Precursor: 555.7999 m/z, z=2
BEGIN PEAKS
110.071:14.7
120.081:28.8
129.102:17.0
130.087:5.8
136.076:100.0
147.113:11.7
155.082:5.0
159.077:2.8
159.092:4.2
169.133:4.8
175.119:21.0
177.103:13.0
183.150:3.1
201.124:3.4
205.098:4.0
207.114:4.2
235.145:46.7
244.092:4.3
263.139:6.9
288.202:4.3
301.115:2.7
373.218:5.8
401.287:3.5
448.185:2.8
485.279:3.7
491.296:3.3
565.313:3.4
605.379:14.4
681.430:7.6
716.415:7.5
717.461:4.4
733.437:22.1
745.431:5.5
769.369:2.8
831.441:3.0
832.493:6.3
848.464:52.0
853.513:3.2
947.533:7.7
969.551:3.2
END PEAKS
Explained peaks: y1+ +R (175.119) | y2+ +L (288.202) | y3+ +I (401.287) | y5+ +GF (605.379) | y6+ +Q (733.437) | y7+ +D (848.464) | y8+ +V (947.533) | b2+ +YV (263.139) | y6-NH3+ (716.415) | y7-NH3+ (831.441) | a2+ (235.145) | internal-GF-CO (177.103) | internal-GF (205.098) | internal-DQ (244.092) | internal-DQG (301.115) | internal-DQGF (448.185) | imm F (120.081) | imm Y (136.076)
Proposed sequence: YVDQGFILR
Reliability: firm
Mods: none | Precursor error: -1.5 ppm | Matched intensity: 73% | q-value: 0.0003 | Order taken from the database: G5-F6
Probably mixed in: QAALQALHDLITSKR, 3+, precursor 555.65. Ions: y4+ (491.296) | y6+ (717.461) | y7+ (832.493) | y8+ (969.551)

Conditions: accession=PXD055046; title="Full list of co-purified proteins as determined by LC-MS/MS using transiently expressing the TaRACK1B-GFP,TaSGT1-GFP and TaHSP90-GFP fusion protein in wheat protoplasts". The sample analysed here came from Triticum aestivum. Sample details: material: protoplasts; genotype: transient expression of TaSGT1-GFP; treatment: bait TaSGT1-GFP; time: 16 h after transfection; extract: immunoprecipitation eluate. Proteolysis: trypsin. These are HCD spectra.